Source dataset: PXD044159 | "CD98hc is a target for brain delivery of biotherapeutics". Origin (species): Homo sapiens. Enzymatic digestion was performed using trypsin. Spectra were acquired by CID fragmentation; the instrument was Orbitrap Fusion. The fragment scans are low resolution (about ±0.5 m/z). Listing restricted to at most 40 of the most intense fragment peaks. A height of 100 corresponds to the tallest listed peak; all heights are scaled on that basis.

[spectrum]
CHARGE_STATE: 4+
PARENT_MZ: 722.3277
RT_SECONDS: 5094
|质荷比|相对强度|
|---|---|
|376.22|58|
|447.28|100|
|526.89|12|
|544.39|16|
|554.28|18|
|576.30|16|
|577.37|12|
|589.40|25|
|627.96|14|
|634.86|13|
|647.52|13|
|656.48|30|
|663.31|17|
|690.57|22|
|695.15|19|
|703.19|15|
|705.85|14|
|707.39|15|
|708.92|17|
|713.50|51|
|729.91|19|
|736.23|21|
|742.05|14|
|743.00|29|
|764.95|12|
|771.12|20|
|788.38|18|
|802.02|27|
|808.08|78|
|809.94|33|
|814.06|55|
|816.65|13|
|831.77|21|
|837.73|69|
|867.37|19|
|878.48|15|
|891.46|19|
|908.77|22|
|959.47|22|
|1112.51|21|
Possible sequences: {"[TMT6plex]-NPLGC[Carbamidomethyl]SSC[Carbamidomethyl]YC[Carbamidomethyl]FGTTTQC[Carbamidomethyl]SEAK[TMT6plex]": "secure, 99%"}
Modifications: a TMT 6/10/11-plex tag on the N-terminus, carbamidomethylation on C5, carbamidomethylation on C8, carbamidomethylation on C10, carbamidomethylation on C17 and a TMT 6/10/11-plex tag on K21 | Monoisotopic mass: 2885.2858 Da | Matched intensity: 50% | Bond coverage: 12 of 20 | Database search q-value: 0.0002 | Species: Homo sapiens
Peak assignments:
ion	m/z
y2+	447.28
b12-H2O++	808.08
y1+	376.22
y12++	809.94
y10++	656.48
b15-H2O++	959.47
b17++	1112.51
y11++	729.91
y13++	891.46
b13++	867.37
b3+	554.28
b11++	788.38
y4+	663.31
y3+	576.30
y9++	627.96
b10-H2O++	705.85
b12++	816.65
y7++	526.89